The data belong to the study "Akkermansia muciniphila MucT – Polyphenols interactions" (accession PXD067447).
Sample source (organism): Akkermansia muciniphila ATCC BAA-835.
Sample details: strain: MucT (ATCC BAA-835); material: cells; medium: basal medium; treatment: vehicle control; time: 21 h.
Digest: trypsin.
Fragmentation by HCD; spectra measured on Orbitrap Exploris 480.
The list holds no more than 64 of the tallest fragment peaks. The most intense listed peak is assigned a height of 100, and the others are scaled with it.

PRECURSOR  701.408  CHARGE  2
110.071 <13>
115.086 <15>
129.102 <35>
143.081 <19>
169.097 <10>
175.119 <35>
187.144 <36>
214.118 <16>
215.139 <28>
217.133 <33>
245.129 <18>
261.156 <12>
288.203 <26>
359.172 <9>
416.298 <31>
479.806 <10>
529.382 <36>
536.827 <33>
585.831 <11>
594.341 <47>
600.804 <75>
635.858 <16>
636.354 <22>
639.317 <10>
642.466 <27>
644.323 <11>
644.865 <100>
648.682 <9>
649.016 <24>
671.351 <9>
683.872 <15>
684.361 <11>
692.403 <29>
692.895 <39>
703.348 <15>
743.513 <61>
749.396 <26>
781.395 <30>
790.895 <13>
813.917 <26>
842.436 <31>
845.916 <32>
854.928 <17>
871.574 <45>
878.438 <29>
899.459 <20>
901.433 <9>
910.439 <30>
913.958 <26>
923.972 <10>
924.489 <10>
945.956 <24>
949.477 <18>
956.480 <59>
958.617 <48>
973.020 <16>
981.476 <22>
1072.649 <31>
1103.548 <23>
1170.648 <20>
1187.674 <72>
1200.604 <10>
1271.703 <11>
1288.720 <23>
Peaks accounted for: 175.119: y1, 288.203: y2, 416.298: y3, 529.382: y4, 642.466: y5, 743.513: y6, 871.574: y7, 479.806: y8²⁺, 1072.649: y9, 536.827: y9²⁺, 1187.674: y10, 594.341: y10²⁺, 1288.720: y11, 644.865: y11²⁺, 215.139: b2, 1170.648: y10-NH3, 585.831: y10-NH3²⁺, 1271.703: y11-NH3, 635.858: y11-H2O²⁺, 636.354: y11-NH3²⁺, 187.144: a2, 692.403: precursor-H2O²⁺, 692.895: precursor-NH3²⁺
Sequence: ITDNSQTILKLR (almost certain, 99%)
Modified residues: none
Molecular formula: C60H108N18O20
Monoisotopic mass: 1400.7987 Da
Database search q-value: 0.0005
Neutral mass: 1400.801 Da
Residues whose order the peaks leave open: none
Another precursor seems to contribute: LSPFGGPGAEQVNK (2+), giving 261.156: y2, 842.436: y8, 899.459: y9, 956.480: y10, 1103.548: y11, 1200.604: y12